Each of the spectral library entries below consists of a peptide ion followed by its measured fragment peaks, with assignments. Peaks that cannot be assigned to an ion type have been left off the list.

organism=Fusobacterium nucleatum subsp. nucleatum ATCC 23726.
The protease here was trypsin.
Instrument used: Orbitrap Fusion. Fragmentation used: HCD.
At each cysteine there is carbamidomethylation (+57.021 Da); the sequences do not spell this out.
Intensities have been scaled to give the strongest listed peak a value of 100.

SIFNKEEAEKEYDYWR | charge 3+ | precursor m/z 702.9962
> 173.130 = 100 (a2)
> 175.121 = 16 (y1)
> 183.114 = 9 (b2-H2O)
> 201.125 = 23 (b2)
> 369.182 = 20 (KEE-H2O internal)
> 387.194 = 9 (KEE internal)
> 519.265 = 9 (FNKE internal)
> 524.270 = 36 (y3)
> 530.250 = 10 (y7²⁺)
> 639.299 = 19 (y4)
> 802.368 = 41 (y5)
> 823.394 = 15 (y12²⁺)
> 880.412 = 15 (y13²⁺)
> 931.402 = 49 (y6)
> 945.419 = 9 (y14-NH3²⁺)
> 953.947 = 26 (y14²⁺)
> 1059.494 = 17 (y7)
> 1259.583 = 13 (y9)
> 1388.629 = 9 (y10)
> 1517.674 = 13 (y11)
Match confidence: 99%